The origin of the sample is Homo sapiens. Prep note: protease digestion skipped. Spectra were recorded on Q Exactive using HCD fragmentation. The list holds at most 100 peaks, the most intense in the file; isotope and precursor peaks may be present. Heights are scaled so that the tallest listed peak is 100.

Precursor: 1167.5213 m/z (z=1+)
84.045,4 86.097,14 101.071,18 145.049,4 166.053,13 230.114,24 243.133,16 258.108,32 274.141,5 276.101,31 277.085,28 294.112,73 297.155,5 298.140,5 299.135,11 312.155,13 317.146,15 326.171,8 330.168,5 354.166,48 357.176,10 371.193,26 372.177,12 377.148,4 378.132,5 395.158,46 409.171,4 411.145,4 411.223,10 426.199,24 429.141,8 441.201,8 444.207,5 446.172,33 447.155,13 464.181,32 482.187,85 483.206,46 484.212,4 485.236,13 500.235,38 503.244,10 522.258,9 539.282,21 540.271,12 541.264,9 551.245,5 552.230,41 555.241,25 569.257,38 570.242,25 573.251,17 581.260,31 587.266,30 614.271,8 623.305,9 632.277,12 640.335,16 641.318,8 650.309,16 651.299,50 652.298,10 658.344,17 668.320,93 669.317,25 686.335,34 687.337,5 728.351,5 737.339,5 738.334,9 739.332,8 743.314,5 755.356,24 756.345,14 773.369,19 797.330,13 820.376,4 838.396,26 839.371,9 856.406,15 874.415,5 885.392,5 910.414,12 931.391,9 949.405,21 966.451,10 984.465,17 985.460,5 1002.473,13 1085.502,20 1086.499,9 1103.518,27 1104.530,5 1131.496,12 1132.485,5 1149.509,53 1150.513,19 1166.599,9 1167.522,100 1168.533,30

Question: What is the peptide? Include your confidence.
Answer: QEIESVSTQM(+15.99)
Certainty: 99%

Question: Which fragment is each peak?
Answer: 166.053 = y(1), 294.112 = y(2), 395.158 = y(3), 482.187 = y(4), 581.260 = y(5), 797.330 = y(7), 910.414 = y(8), 258.108 = b(2), 371.193 = b(3), 500.235 = b(4), 587.266 = b(5), 686.335 = b(6), 773.369 = b(7), 874.415 = b(8), 1002.473 = b(9), 276.101 = y(2)-18, 377.148 = y(3)-18, 464.181 = y(4)-18, 569.257 = b(5)-18, 570.242 = b(5)-17, 668.320 = b(6)-18, 755.356 = b(7)-18, 756.345 = b(7)-17, 856.406 = b(8)-18, 984.465 = b(9)-18, 101.071 = a(1), 230.114 = a(2), 658.344 = a(6), 1103.518 = parent-64, 1149.509 = parent-18, 1167.522 = parent, 243.133 = int EI, 274.141 = int SVS, 299.135 = int STQ-18, 312.155 = int IES-18, 317.146 = int STQ, 330.168 = int IES, 354.166 = int EIE-18, 372.177 = int EIE, 84.045 = E-18 immonium, 86.097 = L/I immonium, 669.317 = b(6)-18+i, 687.337 = b(6)+i, 985.460 = b(9)-18+i, 1104.530 = parent-64+i, 1150.513 = parent-18+i, 1168.533 = parent+i

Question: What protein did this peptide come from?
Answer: Transmembrane protein 209 (TMEM209, Q96SK2), residues 353 to 362.